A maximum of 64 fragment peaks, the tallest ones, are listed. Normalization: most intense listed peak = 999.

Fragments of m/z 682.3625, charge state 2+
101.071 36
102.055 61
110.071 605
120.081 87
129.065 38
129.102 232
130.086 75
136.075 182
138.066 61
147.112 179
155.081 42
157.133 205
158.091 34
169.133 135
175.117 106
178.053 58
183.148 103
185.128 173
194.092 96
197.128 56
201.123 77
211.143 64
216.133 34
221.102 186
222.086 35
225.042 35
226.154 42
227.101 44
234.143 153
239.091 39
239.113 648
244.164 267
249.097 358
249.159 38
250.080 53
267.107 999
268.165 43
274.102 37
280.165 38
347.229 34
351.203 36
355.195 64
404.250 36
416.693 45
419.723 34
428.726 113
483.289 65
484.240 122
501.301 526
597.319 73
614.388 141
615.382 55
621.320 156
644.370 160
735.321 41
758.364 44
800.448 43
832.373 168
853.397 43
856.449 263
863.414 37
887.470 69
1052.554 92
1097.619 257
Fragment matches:
y1: 147.112
y2: 234.143
y3: 347.229
y4: 404.250
y5: 501.301
y6: 614.388
y8: 800.448
y9: 887.470
y11: 1097.619
b2: 267.107
b8: 863.414
y1-H2O: 129.102
y1-NH3: 130.086
y2-H2O: 216.133
y5-H2O: 483.289
b2-H2O: 249.097
a2: 239.113
int(PG): 155.081
int(PI-CO): 183.148
int(IS): 201.123
int(PI): 211.143
int(EP): 227.101
int(LPG): 268.165
int(SAD): 274.102
int(PGLS): 355.195
int(PISAD): 484.240
int(PISADL): 597.319
E immonium: 102.055
H immonium: 110.071
Best hit: HEPISADLPGLSK (almost certain, 99%)
Elemental formula: C60H98N16O20
Cleavages seen: 9 of 12
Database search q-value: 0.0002
Source protein: Plasmid stabilization system (NITMOv2_2318, A0A0K2GCQ8)

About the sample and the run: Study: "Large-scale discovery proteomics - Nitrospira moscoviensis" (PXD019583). The sample was obtained from Nitrospira moscoviensis. The sample: run type: fraction series; strain: M-1; genome: NZ_CP011801.1; material: cells; medium: NOB mineral salts medium with nitrite; setting: membrane bioreactor, steady state; extract: soluble protein fraction, high pH reversed-phase fractionated; fraction: high pH fraction 3. Protein cleavage by trypsin. Data were collected on Q Exactive.